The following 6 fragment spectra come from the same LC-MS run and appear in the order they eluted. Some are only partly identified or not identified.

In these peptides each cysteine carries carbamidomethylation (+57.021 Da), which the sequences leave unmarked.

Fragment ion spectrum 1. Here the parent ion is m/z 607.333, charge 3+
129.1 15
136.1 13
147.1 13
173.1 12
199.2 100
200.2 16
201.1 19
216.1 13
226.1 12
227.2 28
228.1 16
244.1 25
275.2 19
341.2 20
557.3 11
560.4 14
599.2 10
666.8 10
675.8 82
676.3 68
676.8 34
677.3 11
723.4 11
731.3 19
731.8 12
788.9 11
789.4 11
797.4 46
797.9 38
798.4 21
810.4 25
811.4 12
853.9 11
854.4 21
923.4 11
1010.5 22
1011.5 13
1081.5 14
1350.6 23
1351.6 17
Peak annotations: nothing assigned
Best hit: not identified
Neutral mass: 1818.977 Da

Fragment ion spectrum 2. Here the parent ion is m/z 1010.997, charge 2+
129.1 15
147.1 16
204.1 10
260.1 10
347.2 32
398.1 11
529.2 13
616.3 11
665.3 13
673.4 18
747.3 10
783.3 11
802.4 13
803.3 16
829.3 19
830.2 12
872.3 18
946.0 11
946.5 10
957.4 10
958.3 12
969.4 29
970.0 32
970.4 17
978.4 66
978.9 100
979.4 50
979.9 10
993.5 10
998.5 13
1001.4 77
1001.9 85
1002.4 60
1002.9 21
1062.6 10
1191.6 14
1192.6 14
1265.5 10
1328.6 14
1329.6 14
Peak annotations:
y1-H2O 129.1
y1 147.1
y2 260.1
y3 347.2
b4-H2O 398.1
b5 529.2
y6 616.3
y12++ or b11-H2O++ 665.3
y7 673.4
y8 802.4
y14++ 803.3
b7 829.3
b7 isotope 830.2
y17++ 946.0
b8 958.3
precursor-H2O++ 1001.9
y10 1062.6
y11 1191.6
y12 1328.6
y12 isotope 1329.6
Best hit: EGNDLYHEM[Oxidation]IEGGVISLK selected as M+1
Match probability: 99%
Molecular formula: C87H138N22O31S; Calculated monoisotopic mass: 2018.9619 Da; Bonds covered: 12 of 17; Neutral mass: 2019.979 Da (M+1 peak)

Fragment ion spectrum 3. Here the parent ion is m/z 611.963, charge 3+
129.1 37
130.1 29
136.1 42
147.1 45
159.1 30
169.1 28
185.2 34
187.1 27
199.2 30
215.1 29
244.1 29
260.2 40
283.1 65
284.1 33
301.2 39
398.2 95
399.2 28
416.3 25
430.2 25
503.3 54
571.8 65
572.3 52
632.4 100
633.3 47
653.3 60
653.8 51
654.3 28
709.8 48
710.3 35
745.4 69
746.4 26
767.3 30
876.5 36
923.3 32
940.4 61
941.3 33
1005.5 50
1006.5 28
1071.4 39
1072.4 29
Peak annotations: nothing assigned
Best hit: none found
Neutral mass: 1832.867 Da

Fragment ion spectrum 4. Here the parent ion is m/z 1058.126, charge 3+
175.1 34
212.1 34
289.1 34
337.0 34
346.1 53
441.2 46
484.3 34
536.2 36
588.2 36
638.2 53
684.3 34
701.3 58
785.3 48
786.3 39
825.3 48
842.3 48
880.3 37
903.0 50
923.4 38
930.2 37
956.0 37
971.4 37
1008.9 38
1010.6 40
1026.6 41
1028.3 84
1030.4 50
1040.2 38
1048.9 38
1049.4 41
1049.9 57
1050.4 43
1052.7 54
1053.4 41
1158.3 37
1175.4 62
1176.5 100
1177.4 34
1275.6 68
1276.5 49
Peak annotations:
y1 175.1
b4 536.2
y7 701.3
b9 1053.4
Best hit: MCDEDETTALVCDN[Deamidated]GSGLVKAGFAGDDAPR
Match probability: 35%
Neutral mass: 3171.356 Da

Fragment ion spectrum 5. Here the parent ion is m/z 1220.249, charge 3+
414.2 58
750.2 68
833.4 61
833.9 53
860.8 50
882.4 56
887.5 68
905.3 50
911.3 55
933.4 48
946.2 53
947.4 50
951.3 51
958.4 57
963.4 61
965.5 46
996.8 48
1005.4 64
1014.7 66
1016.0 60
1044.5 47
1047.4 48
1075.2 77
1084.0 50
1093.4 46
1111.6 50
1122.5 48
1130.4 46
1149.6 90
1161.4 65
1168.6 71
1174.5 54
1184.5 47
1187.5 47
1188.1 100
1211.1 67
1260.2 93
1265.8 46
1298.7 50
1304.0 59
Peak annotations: nothing assigned
Best hit: unassigned
Neutral mass: 3657.725 Da

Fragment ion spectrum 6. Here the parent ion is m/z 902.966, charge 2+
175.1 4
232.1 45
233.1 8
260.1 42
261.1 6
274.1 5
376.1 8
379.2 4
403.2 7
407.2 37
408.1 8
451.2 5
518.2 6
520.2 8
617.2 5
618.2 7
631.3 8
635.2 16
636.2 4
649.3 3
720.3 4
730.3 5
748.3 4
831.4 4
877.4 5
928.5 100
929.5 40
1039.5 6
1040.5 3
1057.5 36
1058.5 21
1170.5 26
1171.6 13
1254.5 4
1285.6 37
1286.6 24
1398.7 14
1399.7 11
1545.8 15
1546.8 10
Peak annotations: nothing assigned
Best hit: unidentified
Neutral mass: 1803.917 Da

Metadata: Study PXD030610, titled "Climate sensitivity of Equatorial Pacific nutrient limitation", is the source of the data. Recorded for this sample: organism: marine plankton community; material: filtered near-surface seawater particles. Protein digestion was performed with trypsin. Instrument: Orbitrap Fusion. Fragment m/z values are accurate only to about 0.5.